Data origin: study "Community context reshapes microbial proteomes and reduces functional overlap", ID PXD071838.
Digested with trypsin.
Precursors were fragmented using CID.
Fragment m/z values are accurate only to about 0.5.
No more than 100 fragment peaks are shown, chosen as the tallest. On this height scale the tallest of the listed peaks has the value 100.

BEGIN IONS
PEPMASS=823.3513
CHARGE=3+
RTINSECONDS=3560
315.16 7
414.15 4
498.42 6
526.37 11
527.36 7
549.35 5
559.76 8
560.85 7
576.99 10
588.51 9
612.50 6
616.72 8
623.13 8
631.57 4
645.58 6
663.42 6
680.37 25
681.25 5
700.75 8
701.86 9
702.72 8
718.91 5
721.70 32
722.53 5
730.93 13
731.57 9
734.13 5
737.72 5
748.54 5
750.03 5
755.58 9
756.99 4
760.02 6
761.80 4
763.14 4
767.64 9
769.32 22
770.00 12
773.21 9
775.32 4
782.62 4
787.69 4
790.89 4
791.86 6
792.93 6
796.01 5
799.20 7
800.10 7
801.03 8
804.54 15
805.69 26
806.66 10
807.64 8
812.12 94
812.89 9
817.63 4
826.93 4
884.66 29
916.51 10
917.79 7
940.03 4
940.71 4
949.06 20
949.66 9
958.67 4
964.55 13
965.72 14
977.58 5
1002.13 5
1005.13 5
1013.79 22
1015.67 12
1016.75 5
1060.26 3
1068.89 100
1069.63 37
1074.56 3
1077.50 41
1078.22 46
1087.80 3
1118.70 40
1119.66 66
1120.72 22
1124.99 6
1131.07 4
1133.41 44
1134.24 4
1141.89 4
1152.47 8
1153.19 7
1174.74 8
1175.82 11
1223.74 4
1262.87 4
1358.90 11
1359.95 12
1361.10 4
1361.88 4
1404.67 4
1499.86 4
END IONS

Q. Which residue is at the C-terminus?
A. K (lysine).

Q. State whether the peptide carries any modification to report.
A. No reportable modification.

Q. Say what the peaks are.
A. 916.51 = y7; 1015.67 = y8 +V; 1152.47 = y9 +H; 576.99 = y9^2; 1223.74 = y10 +A; 612.50 = y10^2; 734.13 = y12^2 +NE; 769.32 = y13^2 +A; 826.93 = y14^2 +D; 949.06 = y16^2 +ED; 1013.79 = y17^2 +E; 1077.50 = y18^2 +Q; 315.16 = b2 +WQ; 884.66 = y15^2 or b15^2; 1016.75 = y8 13C

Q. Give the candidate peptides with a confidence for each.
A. WQQEEDDANEAHVSEYGWFK
How sure: firm

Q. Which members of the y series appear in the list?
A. y7, y8, y9, y10, y12, y13, y14, y16, y17 and y18.